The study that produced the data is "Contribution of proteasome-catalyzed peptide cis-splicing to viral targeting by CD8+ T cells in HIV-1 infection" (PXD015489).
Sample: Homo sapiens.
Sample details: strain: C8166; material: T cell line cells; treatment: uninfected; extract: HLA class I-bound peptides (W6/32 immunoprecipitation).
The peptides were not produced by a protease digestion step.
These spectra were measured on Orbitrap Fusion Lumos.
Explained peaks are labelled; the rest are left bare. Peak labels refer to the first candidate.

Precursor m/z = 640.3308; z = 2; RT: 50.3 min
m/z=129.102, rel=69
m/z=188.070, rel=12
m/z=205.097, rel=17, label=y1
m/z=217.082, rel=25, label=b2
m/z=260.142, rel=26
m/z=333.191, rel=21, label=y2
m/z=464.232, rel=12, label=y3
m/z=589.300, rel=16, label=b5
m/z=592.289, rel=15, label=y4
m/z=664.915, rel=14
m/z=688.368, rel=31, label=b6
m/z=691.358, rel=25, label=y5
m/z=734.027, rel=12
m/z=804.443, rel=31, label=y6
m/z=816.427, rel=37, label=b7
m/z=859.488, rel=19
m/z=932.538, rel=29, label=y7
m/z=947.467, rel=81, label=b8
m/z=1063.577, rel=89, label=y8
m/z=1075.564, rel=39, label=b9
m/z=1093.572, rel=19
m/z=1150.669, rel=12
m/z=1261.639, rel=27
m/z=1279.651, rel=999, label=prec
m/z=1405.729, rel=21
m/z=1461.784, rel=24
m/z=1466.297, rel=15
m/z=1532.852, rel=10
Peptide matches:
1. SEMKLVQMKW | 0.99
Mods: none
Formula: C57H94N14O15S2
Precursor error: +0.5 ppm
Share of listed intensity explained: 84%
Bonds covered: 8 of 9
Source protein: Mediator of RNA polymerase II transcription subunit 24 (MED24, O75448)
Protein's organism: Homo sapiens
Order not shown by the fragments: S1-E2